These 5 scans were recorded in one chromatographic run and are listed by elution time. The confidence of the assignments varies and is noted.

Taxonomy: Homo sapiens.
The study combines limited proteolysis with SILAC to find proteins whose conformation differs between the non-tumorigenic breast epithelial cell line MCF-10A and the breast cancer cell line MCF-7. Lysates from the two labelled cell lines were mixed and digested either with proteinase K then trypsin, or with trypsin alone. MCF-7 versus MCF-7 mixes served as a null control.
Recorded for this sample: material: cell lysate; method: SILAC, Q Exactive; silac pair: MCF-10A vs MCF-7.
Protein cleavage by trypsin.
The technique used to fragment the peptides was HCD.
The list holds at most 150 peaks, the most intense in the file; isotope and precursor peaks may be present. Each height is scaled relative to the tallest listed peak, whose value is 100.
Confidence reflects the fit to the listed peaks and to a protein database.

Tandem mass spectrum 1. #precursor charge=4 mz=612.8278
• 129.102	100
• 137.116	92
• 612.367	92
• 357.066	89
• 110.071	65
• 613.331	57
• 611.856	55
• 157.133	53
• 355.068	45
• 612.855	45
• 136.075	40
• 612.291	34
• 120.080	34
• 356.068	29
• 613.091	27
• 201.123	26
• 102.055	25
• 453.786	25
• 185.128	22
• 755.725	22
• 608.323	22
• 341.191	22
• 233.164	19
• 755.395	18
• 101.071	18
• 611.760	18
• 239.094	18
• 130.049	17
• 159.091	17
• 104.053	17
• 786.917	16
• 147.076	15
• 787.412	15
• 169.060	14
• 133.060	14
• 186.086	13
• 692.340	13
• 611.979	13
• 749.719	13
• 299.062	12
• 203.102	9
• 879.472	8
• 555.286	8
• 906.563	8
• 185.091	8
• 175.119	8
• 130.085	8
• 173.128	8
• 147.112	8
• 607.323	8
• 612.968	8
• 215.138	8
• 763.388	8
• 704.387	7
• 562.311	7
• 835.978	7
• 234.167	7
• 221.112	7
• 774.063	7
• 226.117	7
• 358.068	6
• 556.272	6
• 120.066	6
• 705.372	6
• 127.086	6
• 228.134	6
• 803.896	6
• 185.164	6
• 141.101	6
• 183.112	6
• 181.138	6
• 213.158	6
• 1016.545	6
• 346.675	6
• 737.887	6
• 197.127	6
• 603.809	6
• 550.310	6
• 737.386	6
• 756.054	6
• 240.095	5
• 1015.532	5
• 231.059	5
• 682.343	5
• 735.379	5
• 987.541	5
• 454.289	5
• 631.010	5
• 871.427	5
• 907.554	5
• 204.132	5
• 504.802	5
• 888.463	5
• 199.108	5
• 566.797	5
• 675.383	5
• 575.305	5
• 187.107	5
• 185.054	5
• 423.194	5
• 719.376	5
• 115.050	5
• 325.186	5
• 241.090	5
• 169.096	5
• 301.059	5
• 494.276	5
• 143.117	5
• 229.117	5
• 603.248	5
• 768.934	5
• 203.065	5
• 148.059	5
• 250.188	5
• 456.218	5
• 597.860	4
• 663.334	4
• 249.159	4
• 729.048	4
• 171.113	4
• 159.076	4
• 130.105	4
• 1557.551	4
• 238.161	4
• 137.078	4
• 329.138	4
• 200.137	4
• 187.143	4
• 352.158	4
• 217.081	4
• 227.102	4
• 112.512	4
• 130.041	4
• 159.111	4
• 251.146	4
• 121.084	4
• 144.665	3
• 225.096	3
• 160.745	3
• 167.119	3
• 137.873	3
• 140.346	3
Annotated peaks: 104.053 is immonium M, 110.071 is immonium H, 129.102 is y1-H2O, 130.085 is y1-NH3, 147.112 is y1, 157.133 is a2, 167.119 is b2-H2O, 185.128 is b2, 187.107 is y2-NH3, 204.132 is y2, 341.191 is y3, 346.675 is y6²⁺, 352.158 is HVD internal, 423.194 is AHVD internal, 456.218 is y4, 555.286 is y5, 562.311 is b10-H2O²⁺, 566.797 is y20⁴⁺, 608.323 is precursor-H2O⁴⁺, 692.340 is y6, 737.386 is b13²⁺, 737.887 is b13²⁺ 13C, 755.395 is y20³⁺, 755.725 is y20³⁺ 13C, 756.054 is y20³⁺ 13C2, 763.388 is y7, 786.917 is b14²⁺, 787.412 is b14²⁺ 13C
ID: AIMDKKANIRNMSVIAHVDHGK
Chance of being right: 90%

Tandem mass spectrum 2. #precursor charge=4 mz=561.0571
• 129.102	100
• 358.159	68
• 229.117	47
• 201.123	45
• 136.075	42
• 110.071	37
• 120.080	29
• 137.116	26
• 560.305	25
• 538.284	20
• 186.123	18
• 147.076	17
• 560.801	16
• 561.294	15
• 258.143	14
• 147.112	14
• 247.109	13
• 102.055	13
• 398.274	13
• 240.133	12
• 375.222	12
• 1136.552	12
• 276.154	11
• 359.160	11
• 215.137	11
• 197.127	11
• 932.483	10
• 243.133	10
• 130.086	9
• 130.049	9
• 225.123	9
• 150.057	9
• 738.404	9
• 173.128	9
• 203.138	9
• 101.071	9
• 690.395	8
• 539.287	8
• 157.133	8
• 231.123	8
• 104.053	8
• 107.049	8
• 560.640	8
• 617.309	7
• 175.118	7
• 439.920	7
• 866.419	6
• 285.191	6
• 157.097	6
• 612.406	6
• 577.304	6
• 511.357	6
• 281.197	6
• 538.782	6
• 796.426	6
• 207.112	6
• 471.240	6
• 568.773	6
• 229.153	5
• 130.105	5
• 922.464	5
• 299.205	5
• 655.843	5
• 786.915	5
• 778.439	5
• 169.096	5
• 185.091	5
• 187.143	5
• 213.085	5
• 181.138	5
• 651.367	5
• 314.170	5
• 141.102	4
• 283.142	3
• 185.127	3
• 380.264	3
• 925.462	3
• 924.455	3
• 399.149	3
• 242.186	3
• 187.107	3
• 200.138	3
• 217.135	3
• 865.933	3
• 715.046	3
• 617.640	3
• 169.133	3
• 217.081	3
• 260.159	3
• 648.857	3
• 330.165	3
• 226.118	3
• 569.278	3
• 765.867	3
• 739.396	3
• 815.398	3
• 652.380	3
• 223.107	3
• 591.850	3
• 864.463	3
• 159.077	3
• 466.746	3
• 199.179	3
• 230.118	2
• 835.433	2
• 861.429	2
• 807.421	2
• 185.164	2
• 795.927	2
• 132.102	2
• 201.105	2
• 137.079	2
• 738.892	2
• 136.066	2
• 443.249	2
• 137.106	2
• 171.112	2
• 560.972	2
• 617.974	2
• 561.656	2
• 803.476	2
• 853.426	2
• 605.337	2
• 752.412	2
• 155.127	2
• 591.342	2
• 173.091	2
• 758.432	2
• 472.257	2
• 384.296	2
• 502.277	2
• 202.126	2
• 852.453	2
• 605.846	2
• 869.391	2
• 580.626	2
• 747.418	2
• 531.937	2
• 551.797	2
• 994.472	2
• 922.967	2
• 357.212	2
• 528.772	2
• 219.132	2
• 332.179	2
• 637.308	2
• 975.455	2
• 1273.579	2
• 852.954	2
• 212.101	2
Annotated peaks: 102.055 is immonium E, 110.071 is immonium H, 129.102 is a2, 130.086 is y1-NH3, 130.105 is a2 13C, 136.075 is immonium Y, 137.079 is immonium Y 13C, 147.112 is y1, 157.097 is b2, 258.143 is y2-H2O, 276.154 is y2, 285.191 is b3, 299.205 is GKI internal, 330.165 is TVE internal, 357.212 is y3-H2O, 375.222 is y3, 380.264 is b4-H2O, 398.274 is b4, 399.149 is PDAD internal, 439.920 is b12³⁺, 443.249 is ITVE internal, 511.357 is b5, 538.284 is y4, 539.287 is y4 13C, 568.773 is y10²⁺, 569.278 is y10²⁺ 13C, 612.406 is b6, 637.308 is y11²⁺, 651.367 is y5, 738.404 is y6, 752.412 is b14²⁺, 765.867 is y13²⁺, 786.915 is b15-H2O²⁺, 795.927 is b15²⁺, 815.398 is y14²⁺, 853.426 is y7, 865.933 is y15²⁺, 922.464 is y16²⁺, 922.967 is y16²⁺ 13C, 924.455 is y8, 925.462 is y8 13C, 1136.552 is y10
ID: VGKIITVEKHPDADSLYVEK
Chance of being right: 99%

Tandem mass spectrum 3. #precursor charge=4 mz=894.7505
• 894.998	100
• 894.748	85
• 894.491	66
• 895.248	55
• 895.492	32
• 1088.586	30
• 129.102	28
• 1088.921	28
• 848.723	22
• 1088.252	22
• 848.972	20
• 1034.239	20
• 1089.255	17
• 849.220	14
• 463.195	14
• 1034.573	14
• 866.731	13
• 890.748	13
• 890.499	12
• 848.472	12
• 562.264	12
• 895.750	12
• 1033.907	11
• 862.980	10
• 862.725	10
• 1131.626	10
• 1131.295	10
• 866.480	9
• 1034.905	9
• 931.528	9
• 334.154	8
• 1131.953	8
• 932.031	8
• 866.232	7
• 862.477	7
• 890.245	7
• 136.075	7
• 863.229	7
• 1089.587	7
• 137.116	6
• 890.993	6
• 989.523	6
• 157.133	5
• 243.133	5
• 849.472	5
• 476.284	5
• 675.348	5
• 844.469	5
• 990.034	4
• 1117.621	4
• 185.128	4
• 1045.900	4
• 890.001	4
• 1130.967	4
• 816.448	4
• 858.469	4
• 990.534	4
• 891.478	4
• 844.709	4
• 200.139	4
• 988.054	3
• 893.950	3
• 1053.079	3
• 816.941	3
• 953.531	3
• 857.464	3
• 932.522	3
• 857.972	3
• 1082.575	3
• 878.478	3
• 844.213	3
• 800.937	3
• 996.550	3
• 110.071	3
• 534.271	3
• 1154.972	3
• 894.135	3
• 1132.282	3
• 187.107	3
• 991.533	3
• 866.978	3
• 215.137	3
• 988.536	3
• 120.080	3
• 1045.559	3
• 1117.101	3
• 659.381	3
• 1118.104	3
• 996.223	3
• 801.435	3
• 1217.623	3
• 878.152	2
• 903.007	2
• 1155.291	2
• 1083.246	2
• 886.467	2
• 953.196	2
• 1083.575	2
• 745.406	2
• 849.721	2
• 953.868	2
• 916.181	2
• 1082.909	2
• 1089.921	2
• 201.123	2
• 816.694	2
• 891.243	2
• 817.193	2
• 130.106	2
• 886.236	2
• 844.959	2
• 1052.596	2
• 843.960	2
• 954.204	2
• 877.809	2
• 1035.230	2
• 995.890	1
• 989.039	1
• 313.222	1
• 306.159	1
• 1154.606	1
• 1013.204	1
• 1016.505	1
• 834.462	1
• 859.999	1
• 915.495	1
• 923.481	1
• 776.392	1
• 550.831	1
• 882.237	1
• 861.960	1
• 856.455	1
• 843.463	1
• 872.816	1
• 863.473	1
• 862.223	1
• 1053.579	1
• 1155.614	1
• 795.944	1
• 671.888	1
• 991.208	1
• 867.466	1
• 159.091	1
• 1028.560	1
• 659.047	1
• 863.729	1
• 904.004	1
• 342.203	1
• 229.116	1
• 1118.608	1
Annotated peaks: 120.080 is immonium F, 129.102 is y1-H2O, 130.106 is y1-H2O 13C, 136.075 is immonium Y, 157.133 is a2, 185.128 is b2, 200.139 is y2-H2O, 201.123 is y2-NH3, 313.222 is b3, 476.284 is b4, 550.831 is b9²⁺, 659.047 is y18³⁺, 659.381 is y18³⁺ 13C, 671.888 is b11²⁺, 800.937 is b13²⁺, 801.435 is b13²⁺ 13C, 816.448 is y28⁴⁺, 816.694 is y28⁴⁺ 13C, 816.941 is y28⁴⁺ 13C2, 817.193 is y28⁴⁺ 13C3, 848.472 is b14-H2O²⁺, 848.972 is b14-NH3²⁺, 849.472 is b14-NH3²⁺ 13C, 857.464 is b14²⁺, 857.972 is b14²⁺ 13C, 858.469 is b14²⁺ 13C2, 866.232 is y30⁴⁺, 866.480 is y30⁴⁺ 13C, 866.731 is y30⁴⁺ 13C2, 866.978 is y30⁴⁺ 13C3, 872.816 is b23³⁺, 877.809 is y23³⁺, 890.001 is precursor-H2O⁴⁺, 890.245 is precursor-NH3⁴⁺, 890.499 is precursor-NH3⁴⁺ 13C, 890.748 is precursor-NH3⁴⁺ 13C2, 890.993 is precursor-NH3⁴⁺ 13C3, 903.007 is y16²⁺, 915.495 is y24³⁺, 931.528 is y17²⁺, 932.031 is y17²⁺ 13C, 953.196 is y25³⁺, 953.531 is y25³⁺ 13C, 953.868 is y25³⁺ 13C2, 954.204 is y25³⁺ 13C3, 988.054 is y18²⁺, 995.890 is y26³⁺, 996.223 is y26³⁺ 13C, 996.550 is y26³⁺ 13C2, 1033.907 is y27³⁺, 1034.239 is y27³⁺ 13C, 1034.573 is y27³⁺ 13C2, 1034.905 is y27³⁺ 13C3, 1052.596 is y19²⁺, 1088.252 is y28³⁺, 1088.586 is y28³⁺ 13C, 1088.921 is y28³⁺ 13C2, 1089.255 is y28³⁺ 13C3, 1117.101 is y20²⁺, 1130.967 is y29³⁺, 1131.295 is y29³⁺ 13C, 1131.626 is y29³⁺ 13C2, 1131.953 is y29³⁺ 13C3
ID: LAKYNQLLRIEEELGSKAKFAGRNFRNPLAK isolated at M+1
Chance of being right: 80%

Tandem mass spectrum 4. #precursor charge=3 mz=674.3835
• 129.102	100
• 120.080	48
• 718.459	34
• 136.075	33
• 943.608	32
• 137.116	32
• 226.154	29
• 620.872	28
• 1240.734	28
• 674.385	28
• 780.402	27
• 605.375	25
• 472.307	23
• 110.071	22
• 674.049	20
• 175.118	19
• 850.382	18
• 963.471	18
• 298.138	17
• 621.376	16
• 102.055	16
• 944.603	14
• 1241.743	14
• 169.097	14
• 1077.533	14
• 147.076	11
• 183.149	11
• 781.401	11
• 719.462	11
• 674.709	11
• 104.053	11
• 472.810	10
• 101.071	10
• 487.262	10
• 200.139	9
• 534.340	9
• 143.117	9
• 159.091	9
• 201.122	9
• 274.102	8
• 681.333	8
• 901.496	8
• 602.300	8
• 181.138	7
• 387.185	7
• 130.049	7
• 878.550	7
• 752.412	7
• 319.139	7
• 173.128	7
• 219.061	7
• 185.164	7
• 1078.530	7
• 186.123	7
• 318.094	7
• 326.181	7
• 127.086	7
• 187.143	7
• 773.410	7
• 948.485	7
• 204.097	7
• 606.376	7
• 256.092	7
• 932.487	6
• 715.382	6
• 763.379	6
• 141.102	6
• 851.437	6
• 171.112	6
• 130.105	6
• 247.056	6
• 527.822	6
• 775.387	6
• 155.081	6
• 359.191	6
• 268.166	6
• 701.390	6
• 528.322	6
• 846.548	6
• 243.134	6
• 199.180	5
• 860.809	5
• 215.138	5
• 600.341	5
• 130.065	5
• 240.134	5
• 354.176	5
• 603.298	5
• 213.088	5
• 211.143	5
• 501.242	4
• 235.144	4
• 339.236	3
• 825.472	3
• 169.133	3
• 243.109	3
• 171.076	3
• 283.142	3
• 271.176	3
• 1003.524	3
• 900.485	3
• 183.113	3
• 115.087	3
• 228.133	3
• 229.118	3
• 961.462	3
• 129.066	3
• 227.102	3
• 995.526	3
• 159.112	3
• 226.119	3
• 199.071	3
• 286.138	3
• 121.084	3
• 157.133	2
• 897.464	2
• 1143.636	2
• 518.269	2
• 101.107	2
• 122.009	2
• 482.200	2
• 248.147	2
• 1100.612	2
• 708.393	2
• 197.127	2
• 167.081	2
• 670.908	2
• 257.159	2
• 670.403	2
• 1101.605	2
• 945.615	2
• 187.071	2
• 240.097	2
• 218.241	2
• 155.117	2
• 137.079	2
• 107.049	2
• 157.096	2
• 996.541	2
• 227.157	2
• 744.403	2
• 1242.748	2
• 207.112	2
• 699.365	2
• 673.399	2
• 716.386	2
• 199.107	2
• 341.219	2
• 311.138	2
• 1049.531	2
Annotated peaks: 101.107 is a1, 102.055 is immonium E, 120.080 is b3-H2O²⁺, 136.075 is immonium Y, 137.079 is immonium Y 13C, 175.118 is y1, 183.113 is b2-NH3, 200.139 is b2, 240.134 is b3-NH3, 243.109 is AGN internal, 257.159 is b3, 268.166 is VPA internal, 271.176 is y2-NH3, 298.138 is PAE internal, 319.139 is GNF internal, 339.236 is PKL internal, 354.176 is b4-NH3, 472.307 is y8²⁺, 472.810 is y8²⁺ 13C, 482.200 is GNFY internal, 501.242 is b5-NH3, 518.269 is b5, 527.822 is y9-H2O²⁺, 528.322 is y9-H2O²⁺ 13C, 534.340 is y4, 605.375 is y5, 606.376 is y5 13C, 620.872 is y11²⁺, 621.376 is y11²⁺ 13C, 670.403 is y12²⁺, 670.908 is y12²⁺ 13C, 674.049 is precursor³⁺, 674.385 is precursor³⁺ 13C, 681.333 is b6, 708.393 is b13²⁺, 718.459 is y6, 719.462 is y6 13C, 763.379 is b7-NH3, 780.402 is b7, 781.401 is b7 13C, 825.472 is y14²⁺, 846.548 is y7, 943.608 is y8, 944.603 is y8 13C, 948.485 is b9, 1049.531 is a10, 1077.533 is b10, 1078.530 is b10 13C, 1240.734 is y11, 1241.743 is y11 13C, 1242.748 is y11 13C2
ID: KAGNFYVPAEPKLAFVIR isolated at M+1
Chance of being right: 90%

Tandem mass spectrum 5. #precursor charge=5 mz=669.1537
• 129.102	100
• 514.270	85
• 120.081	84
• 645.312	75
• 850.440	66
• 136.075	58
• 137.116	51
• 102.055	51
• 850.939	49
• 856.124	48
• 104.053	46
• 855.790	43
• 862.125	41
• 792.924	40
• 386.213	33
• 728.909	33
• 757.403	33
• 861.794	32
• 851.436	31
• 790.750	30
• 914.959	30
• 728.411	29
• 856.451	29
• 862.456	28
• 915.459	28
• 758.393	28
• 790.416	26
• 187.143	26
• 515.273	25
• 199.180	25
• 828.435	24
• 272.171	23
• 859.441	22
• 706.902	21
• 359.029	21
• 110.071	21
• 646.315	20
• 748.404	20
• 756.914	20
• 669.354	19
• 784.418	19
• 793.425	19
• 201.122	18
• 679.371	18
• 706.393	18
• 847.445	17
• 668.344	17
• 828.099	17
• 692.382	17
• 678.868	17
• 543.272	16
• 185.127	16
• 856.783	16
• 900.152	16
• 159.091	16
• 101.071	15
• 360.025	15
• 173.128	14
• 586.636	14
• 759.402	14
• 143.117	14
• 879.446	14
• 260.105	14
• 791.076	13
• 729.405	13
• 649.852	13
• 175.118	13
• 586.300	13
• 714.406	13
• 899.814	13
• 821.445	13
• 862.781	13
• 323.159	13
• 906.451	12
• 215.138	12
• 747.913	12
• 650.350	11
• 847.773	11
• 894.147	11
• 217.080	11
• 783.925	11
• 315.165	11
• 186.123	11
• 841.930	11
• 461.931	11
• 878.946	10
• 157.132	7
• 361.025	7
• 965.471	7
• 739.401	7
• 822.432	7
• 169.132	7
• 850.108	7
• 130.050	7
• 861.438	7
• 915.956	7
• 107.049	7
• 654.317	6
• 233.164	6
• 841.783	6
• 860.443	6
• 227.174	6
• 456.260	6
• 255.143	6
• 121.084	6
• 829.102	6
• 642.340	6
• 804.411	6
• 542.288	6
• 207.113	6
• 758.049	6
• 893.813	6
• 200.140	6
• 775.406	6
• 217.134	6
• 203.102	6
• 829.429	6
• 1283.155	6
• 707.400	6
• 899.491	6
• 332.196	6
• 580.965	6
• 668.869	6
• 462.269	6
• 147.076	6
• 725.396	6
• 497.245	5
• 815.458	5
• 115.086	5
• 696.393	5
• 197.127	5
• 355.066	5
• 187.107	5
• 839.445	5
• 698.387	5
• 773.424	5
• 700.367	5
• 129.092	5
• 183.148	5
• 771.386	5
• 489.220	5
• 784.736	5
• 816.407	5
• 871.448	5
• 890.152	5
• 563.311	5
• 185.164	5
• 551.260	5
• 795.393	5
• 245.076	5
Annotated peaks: 101.071 is immonium Q, 102.055 is immonium E, 104.053 is immonium M, 175.118 is y1, 187.143 is LT-CO internal, 197.127 is LT-H2O internal, 200.140 is b2, 215.138 is LT internal, 217.080 is ED-CO internal, 245.076 is ED internal, 255.143 is y2-NH3, 260.105 is MQ internal, 272.171 is y2, 315.165 is b3, 323.159 is y5²⁺, 386.213 is y3, 497.245 is y4-NH3, 514.270 is y4, 515.273 is y4 13C, 543.272 is b5, 586.300 is b16³⁺, 586.636 is b16³⁺ 13C, 645.312 is y5, 646.315 is y5 13C, 649.852 is b12²⁺, 650.350 is b12²⁺ 13C, 678.868 is y11²⁺, 679.371 is y11²⁺ 13C, 706.393 is b13²⁺, 728.411 is y12²⁺, 728.909 is y12²⁺ 13C, 729.405 is y12²⁺ 13C2, 739.401 is b7-H2O, 747.913 is b14-H2O²⁺, 748.404 is b14-NH3²⁺, 756.914 is b14²⁺, 757.403 is b7, 758.393 is y6, 759.402 is y6 13C, 783.925 is y13-H2O²⁺, 784.418 is y13-NH3²⁺, 790.416 is b21³⁺, 790.750 is b21³⁺ 13C, 792.924 is y13²⁺, 793.425 is y13²⁺ 13C, 821.445 is b15²⁺, 828.099 is b22³⁺, 828.435 is b22³⁺ 13C, 841.930 is y14-NH3²⁺, 850.440 is y14²⁺, 850.939 is y14²⁺ 13C, 851.436 is y14²⁺ 13C2, 859.441 is y7, 860.443 is y7 13C, 861.794 is b23³⁺, 862.125 is b23³⁺ 13C, 862.456 is b23³⁺ 13C2, 878.946 is b16²⁺, 879.446 is b16²⁺ 13C, 899.491 is b24³⁺, 906.451 is y15-NH3²⁺, 914.959 is y15²⁺, 915.459 is y15²⁺ 13C, 915.956 is y15²⁺ 13C2, 965.471 is y16²⁺, 1283.155 is b23-H2O²⁺
ID: KADIDLTKRAGELTEDEVERVITIMQNPR isolated at M+1
Chance of being right: 90%